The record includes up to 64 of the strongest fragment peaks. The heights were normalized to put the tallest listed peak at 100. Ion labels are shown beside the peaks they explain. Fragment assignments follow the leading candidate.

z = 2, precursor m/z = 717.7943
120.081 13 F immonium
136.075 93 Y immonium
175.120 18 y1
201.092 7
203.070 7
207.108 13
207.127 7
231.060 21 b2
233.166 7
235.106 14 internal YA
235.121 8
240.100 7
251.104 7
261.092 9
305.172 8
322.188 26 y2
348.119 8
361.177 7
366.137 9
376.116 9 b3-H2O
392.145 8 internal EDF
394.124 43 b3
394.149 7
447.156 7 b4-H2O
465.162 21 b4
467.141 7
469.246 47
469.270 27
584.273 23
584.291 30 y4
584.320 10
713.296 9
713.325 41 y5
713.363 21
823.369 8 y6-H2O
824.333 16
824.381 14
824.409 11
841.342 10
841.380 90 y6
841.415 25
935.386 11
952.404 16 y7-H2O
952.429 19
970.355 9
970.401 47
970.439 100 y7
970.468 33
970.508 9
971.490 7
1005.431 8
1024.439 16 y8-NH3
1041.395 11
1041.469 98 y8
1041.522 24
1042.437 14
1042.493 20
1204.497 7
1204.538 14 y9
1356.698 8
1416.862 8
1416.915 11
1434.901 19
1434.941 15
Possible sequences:
* DDYAEQEDFFR	secure, 99%
Mods: none
Calculated mass: 1433.5735 Da
Precursor mass error: +0.4 ppm
Protein: FreD (C7M84_019614, A0A423SEB7)
Order taken from the database: D8-F9

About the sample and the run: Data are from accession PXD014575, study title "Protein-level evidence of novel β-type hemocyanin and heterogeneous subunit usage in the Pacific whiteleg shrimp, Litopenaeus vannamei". The sample was prepared from Penaeus vannamei. Proteolysis was carried out with trypsin. Note that the instrument was TripleTOF 5600.